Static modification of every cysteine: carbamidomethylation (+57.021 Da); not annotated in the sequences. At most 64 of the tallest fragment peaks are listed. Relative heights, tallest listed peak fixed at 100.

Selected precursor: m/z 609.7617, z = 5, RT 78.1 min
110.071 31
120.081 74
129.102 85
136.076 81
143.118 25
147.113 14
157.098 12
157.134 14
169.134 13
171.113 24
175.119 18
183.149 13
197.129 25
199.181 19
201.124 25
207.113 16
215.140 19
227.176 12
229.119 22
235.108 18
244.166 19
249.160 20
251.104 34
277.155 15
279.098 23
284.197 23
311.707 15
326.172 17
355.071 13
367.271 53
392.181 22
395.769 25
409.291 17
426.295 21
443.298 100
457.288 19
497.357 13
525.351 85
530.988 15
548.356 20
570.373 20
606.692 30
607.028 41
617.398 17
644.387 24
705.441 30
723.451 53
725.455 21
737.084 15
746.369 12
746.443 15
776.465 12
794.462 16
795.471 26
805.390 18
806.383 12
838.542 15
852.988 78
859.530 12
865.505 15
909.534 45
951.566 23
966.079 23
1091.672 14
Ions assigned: 147.113 [y1 +K]; 244.166 [y2 +P]; 457.288 [y4 +GR]; 570.373 [y5 +L]; 794.462 [y7 +SH]; 865.505 [y8 +A]; 1091.672 [y10 +IL]; 795.471 [y15²⁺]; 852.988 [y16²⁺ +D]; 909.534 [y17²⁺ +I]; 606.692 [y17³⁺]; 966.079 [y18²⁺ +L]; 644.387 [y18³⁺]; 737.084 [y20³⁺ +DY]; 525.351 [b5]; 311.707 [b6²⁺ +P]; 723.451 [b7 +T]; 951.566 [b9 +ID]; 129.102 [y1-H2O]; 705.441 [b7-H2O]; 497.357 [a5]; 392.181 [int(IDY)]; 110.071 [immonium H]; 136.076 [immonium Y]; 607.028 [y17³⁺ iso1]
Possible peptides: {"IRAALPTIDYLIDEGAKIILASHLGRPK": "90%"}
Modified residues: none
Elemental formula: C139H234N38O38
Explained intensity: 49%
Observed mass: 3043.772 Da
Order not fixed by the main ion series: I1-L5, E14-I18, S22-H23, G25-R26

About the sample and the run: The peptides result from digestion with trypsin. Spectra were recorded on Orbitrap Exploris 480 using HCD fragmentation.